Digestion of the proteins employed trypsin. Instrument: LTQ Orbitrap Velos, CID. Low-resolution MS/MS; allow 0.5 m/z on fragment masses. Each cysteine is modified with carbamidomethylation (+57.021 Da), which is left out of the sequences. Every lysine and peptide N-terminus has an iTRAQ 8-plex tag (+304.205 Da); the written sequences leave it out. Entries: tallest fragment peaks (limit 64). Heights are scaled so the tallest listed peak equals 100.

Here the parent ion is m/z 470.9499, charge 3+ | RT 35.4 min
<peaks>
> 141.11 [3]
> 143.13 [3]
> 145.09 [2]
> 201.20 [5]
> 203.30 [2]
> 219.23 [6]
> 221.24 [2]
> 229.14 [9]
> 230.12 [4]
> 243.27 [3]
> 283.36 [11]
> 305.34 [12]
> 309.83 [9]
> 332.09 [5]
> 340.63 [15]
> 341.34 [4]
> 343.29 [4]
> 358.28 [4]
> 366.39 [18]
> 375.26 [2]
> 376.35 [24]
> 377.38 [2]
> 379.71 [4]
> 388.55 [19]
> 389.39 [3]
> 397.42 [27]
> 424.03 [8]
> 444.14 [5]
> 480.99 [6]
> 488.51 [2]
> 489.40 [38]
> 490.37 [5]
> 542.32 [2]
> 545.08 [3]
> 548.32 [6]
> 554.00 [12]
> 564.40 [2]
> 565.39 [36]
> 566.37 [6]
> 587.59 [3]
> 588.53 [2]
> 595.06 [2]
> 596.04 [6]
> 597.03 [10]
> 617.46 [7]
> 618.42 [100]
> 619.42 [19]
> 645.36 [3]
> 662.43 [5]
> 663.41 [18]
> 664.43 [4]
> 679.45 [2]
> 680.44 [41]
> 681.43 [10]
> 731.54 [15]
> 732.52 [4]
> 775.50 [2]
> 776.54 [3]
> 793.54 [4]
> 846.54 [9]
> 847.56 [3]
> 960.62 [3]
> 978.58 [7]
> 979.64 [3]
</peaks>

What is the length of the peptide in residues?
The peptide has 7 residues.

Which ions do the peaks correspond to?
618.42 b3
680.44 y3
489.40 b2
565.39 y2
397.42 y4(2+)
376.35 b1
619.42 b3 M+1
663.41 y3-NH3
366.39 b4(2+)
731.54 b4
283.36 y2(2+)
681.43 y3 M+1
309.83 b3(2+)
846.54 b5
566.37 y2 M+1
480.99 b6(2+)
662.43 y3-H2O
490.37 b2 M+1
732.52 b4 M+1
664.43 y3-NH3 M+1
793.54 y4
847.56 b5 M+1
776.54 y4-NH3
960.62 b6
377.38 b1 M+1
775.50 y4-H2O

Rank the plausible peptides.
  AIEIDNK | 99%

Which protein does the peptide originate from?
Mitochondrial import receptor subunit TOM70 (Tomm70, Q75Q39, Rattus norvegicus), residues 539 to 545.

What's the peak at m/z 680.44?
m/z 680.44 is identified as y3, representing the last 3 residues (DNK), charge 1+.